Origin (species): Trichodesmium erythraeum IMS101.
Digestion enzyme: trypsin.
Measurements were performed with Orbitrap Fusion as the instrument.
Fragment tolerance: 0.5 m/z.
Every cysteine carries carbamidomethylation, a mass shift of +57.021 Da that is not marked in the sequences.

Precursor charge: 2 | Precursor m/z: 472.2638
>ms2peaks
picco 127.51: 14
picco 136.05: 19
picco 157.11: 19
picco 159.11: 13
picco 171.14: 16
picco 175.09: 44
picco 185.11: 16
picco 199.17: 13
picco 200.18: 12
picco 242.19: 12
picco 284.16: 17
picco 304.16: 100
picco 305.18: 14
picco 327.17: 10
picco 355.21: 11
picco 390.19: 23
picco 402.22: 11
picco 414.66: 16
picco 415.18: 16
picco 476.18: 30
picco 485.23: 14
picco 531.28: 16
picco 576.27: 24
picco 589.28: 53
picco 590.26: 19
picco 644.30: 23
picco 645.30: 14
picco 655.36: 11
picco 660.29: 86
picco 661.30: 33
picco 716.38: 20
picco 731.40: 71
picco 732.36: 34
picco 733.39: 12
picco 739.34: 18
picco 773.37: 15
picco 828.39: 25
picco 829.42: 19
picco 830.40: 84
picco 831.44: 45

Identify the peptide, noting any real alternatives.
IGIAIGDER (high, 99%)

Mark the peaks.
304.16 [y2], 660.29 [y6], 830.40 [y8], 589.28 [y5], 831.44 [y8 13C], 175.09 [y1], 661.30 [y6 13C], 476.18 [y4], 157.11 [y1-H2O], 590.26 [y5 13C], 284.16 [b3], 171.14 [b2], 773.37 [y7], 355.21 [b4], 402.22 [y3-NH3], 327.17 [a4]